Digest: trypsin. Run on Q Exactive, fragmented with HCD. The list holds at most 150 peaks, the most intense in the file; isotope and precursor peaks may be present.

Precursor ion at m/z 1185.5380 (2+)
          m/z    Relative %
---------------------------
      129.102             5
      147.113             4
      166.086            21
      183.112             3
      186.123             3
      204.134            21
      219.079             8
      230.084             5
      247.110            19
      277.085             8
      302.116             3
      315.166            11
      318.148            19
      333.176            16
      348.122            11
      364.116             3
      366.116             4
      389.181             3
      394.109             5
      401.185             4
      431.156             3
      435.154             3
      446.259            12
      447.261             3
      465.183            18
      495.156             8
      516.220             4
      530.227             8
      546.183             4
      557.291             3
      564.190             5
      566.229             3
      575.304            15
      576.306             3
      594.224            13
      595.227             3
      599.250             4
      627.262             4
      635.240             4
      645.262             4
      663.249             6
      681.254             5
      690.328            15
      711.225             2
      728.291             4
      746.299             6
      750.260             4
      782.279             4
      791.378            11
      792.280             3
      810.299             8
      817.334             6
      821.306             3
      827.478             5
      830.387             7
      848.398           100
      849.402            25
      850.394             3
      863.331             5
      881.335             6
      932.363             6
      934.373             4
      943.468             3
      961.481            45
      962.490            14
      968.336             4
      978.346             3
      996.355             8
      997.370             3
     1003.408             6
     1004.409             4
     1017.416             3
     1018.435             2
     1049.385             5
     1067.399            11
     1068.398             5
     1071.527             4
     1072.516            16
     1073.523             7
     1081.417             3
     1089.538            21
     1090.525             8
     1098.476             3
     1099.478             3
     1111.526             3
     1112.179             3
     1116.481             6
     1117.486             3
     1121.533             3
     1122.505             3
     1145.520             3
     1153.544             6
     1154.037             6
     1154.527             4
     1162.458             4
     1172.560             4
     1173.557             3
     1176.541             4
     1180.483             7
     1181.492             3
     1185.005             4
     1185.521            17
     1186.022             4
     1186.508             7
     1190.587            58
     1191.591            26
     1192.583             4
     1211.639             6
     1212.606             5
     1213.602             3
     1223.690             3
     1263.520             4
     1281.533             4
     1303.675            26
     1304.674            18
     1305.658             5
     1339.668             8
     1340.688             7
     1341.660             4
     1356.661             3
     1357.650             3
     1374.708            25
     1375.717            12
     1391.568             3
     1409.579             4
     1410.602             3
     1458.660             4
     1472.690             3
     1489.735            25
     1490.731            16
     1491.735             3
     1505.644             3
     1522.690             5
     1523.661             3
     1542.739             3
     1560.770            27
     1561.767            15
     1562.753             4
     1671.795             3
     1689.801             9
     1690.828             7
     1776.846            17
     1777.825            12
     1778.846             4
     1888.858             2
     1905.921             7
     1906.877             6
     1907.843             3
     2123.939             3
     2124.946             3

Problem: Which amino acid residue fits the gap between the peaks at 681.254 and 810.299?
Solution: The spacing of 129.045 matches glutamate (E), whose residue mass is 129.043.

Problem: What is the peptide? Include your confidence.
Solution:
#1 VM(+15.99)AM(+15.99)ESEADALTQIGTDELEGK, 99%

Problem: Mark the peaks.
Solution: y1-H2O+ at 129.102, y1+ at 147.113, b2-CH4SO+ at 183.112, y2-H2O+ at 186.123, y2+ at 204.134, M(+15.99)A internal at 219.079, b2+ at 247.110, M(+15.99)E internal at 277.085, y3-H2O+ at 315.166, b3+ at 318.148, y3+ at 333.176, AM(+15.99)E internal at 348.122, M(+15.99)ES internal at 364.116, M(+15.99)AM(+15.99) internal at 366.116, b4-CH4SO+ at 401.185, AM(+15.99)ES internal at 435.154, y4+ at 446.259, y4+ iso1 at 447.261, b4+ at 465.183, M(+15.99)AM(+15.99)E internal at 495.156, b5-CH4SO+ at 530.227, y5-H2O+ at 557.291, a5+ at 566.229, y5+ at 575.304, y5+ iso1 at 576.306, b5+ at 594.224, b5+ iso1 at 595.227, b6-H2O+ at 663.249, b6+ at 681.254, y6+ at 690.328, b7-CH4SO+ at 746.299, y7+ at 791.378, b7+ at 810.299, b8-CH4SO+ at 817.334, y8-H2O+ at 830.387, y8+ at 848.398, y8+ iso1 at 849.402, b8-H2O+ at 863.331, b8+ at 881.335, b9-CH4SO+ at 932.363, y9-H2O+ at 943.468, y9+ at 961.481, y9+ iso1 at 962.490, b9-H2O+ at 978.346, b9+ at 996.355, b10-H2O+ at 1049.385, b10+ at 1067.399, b10+ iso1 at 1068.398, y10-H2O+ at 1071.527, y10-NH3+ at 1072.516, y10-NH3+ iso1 at 1073.523, y10+ at 1089.538, b11-CH4SO+ at 1116.481, b11-CH4SO+ iso1 at 1117.486, b11+ at 1180.483, b11+ iso1 at 1181.492, y11+ at 1190.587, y11+ iso1 at 1191.591, b12-H2O+ at 1263.520, b12+ at 1281.533, y12+ at 1303.675, y12+ iso1 at 1304.674, y13+ at 1374.708, y13+ iso1 at 1375.717, b13-H2O+ at 1391.568, b13+ at 1409.579, y14+ at 1489.735, y14+ iso1 at 1490.731, y14+ iso2 at 1491.735, b14-NH3+ at 1505.644, y15+ at 1560.770, y15+ iso1 at 1561.767, y16-H2O+ at 1671.795, y16+ at 1689.801, y17+ at 1776.846, y18-NH3+ at 1888.858